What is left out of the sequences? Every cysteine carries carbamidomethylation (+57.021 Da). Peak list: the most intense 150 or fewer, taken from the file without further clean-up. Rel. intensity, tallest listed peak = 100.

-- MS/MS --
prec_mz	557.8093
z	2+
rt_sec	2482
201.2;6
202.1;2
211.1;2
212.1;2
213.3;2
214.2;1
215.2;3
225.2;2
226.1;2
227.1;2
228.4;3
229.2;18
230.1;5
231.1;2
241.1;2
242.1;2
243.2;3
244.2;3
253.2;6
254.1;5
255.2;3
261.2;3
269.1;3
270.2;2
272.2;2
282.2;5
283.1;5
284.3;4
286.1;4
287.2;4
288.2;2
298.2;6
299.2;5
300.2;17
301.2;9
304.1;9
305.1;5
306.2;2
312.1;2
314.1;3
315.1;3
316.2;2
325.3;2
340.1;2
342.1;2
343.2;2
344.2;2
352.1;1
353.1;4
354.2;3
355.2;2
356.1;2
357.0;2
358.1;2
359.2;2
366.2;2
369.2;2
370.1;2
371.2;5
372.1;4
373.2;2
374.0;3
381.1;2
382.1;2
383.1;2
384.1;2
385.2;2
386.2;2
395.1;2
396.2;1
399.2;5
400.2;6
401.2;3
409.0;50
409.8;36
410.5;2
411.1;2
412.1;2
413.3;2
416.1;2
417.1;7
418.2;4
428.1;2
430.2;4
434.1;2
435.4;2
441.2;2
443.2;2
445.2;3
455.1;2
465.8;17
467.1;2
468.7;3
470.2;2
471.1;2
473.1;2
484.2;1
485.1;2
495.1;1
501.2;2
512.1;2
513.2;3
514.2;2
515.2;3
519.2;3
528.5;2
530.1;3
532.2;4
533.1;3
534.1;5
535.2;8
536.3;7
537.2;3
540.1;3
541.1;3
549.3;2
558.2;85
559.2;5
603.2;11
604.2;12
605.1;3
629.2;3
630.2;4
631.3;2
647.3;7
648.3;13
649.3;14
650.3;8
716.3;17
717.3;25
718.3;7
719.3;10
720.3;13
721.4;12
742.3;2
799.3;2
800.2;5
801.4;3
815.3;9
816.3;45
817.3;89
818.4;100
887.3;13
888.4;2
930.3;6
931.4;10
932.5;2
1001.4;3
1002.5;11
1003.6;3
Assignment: LDAVLADIER, highly likely, 90%
Chemical formula: C48H83N13O17
Monoisotopic mass: 1113.6030 Da
Error: +0.9 ppm
Bond coverage: 8 of 9
Organism: Bacillus subtilis
Order not shown by the fragments: E9-R10
Assigned peaks:
ion	m/z
y2	304.1
y3	417.1
y4	532.2
y5	603.2
y6	716.3
y7	815.3
y9	1001.4
b2	229.2
b3	300.2
b2-H2O	211.1
a4	371.2

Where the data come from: The sample comes from Bacillus subtilis subsp. subtilis NCIB 3610 = ATCC 6051 = DSM 10. Peptides were produced with trypsin as the protease. Fragmented using HCD. MS2 resolution: low (0.5 m/z tolerance).